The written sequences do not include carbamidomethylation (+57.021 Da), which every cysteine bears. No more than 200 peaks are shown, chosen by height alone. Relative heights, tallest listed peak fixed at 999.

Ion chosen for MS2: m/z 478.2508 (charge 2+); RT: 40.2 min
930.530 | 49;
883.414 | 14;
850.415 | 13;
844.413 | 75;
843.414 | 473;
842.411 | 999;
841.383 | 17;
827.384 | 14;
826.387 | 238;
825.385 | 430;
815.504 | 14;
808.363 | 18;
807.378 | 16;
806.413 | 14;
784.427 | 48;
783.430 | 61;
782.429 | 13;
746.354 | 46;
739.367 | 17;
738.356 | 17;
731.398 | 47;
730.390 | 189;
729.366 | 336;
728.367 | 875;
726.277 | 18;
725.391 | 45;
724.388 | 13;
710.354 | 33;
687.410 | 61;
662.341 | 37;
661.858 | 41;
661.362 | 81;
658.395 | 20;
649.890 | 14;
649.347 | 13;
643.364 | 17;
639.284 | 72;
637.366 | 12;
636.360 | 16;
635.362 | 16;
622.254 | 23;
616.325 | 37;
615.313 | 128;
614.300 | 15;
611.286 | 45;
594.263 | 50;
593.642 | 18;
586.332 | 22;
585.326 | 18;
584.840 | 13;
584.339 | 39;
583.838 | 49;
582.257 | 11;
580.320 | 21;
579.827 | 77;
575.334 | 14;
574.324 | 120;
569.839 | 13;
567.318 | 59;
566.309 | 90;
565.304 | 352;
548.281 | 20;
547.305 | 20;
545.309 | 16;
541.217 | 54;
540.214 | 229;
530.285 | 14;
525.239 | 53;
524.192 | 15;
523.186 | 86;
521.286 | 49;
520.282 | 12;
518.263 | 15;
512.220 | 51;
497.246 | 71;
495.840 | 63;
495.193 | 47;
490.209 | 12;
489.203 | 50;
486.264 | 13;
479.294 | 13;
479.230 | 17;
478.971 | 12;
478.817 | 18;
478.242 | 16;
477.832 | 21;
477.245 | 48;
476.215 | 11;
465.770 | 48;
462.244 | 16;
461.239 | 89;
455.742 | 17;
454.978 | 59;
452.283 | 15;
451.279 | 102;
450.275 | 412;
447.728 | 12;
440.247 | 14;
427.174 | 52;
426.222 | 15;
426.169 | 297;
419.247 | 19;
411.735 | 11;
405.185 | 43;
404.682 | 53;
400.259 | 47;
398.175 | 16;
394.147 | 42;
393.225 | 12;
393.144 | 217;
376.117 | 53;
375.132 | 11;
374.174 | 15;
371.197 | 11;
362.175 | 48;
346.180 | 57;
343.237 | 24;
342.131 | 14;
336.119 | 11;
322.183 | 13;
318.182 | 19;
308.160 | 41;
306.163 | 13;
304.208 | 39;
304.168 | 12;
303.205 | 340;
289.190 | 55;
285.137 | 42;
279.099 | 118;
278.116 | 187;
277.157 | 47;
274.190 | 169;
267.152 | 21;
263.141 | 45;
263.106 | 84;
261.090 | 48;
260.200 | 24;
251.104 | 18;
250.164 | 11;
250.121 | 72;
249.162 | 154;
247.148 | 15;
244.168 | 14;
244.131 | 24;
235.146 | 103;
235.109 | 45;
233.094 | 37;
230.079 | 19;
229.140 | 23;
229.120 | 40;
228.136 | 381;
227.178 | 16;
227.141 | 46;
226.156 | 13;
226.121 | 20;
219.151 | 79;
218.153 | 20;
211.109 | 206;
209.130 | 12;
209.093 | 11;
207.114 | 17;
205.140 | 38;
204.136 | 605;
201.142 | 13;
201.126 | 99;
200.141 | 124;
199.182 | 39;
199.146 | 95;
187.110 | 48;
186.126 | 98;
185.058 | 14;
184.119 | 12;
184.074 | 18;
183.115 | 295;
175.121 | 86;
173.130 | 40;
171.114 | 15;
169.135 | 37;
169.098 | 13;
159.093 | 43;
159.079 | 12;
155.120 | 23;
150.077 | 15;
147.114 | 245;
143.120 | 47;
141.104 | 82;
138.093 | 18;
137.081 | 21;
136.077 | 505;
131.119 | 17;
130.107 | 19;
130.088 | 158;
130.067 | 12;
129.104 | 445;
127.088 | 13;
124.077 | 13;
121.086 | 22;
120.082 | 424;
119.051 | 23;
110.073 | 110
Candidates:
  INYDFVGK [0.99]
Modified residues: none
Chemical formula: C45H66N10O13
Precursor error: +6.2 ppm
Explained intensity: 65%
Bond coverage: 7 of 7
Protein match: Carbohydrate sulfotransferase 9 (CHST9, Q7L1S5)
Location: 362-369
Taxon: Homo sapiens
Peak assignments: F immonium = 120.082 | F immonium 13C = 121.086 | y1-H2O = 129.104 | y1-NH3 = 130.088 | y1-H2O 13C = 130.107 | Y immonium = 136.077 | Y immonium 13C = 137.081 | y1 = 147.114 | y2-H2O = 186.126 | y2-NH3 = 187.110 | a2 = 200.141 | y2 = 204.136 | y2 13C = 205.140 | b2-NH3 = 211.109 | internal FV-CO = 219.151 | b2 = 228.136 | b2 13C = 229.140 | internal DF-CO = 235.109 | internal FV = 247.148 | internal NY-CO = 250.121 | internal YD-CO = 251.104 | internal DF = 263.106 | internal NY = 278.116 | internal YD = 279.099 | y3 = 303.205 | internal FVG = 304.168 | y3 13C = 304.208 | internal DFV = 362.175 | b3-NH3 = 374.174 | internal NYD = 393.144 | internal NYD 13C = 394.147 | internal YDF = 426.169 | internal YDF 13C = 427.174 | y4 = 450.275 | y4 13C = 451.279 | y4 13C2 = 452.283 | b4-NH3 = 489.203 | b4-NH3 13C = 490.209 | internal YDFV = 525.239 | internal NYDF = 540.214 | internal NYDF 13C = 541.217 | y5-NH3 = 548.281 | y5 = 565.304 | y5 13C = 566.309 | y5 13C2 = 567.318 | y6-H2O = 710.354 | y6 = 728.367 | y6 13C = 729.366 | y7-NH3 = 825.385 | y7-NH3 13C = 826.387 | y7-NH3 13C2 = 827.384 | y7 = 842.411 | y7 13C = 843.414 | y7 13C2 = 844.413

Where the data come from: Sample source (organism): Homo sapiens. Fragmentation was done with HCD.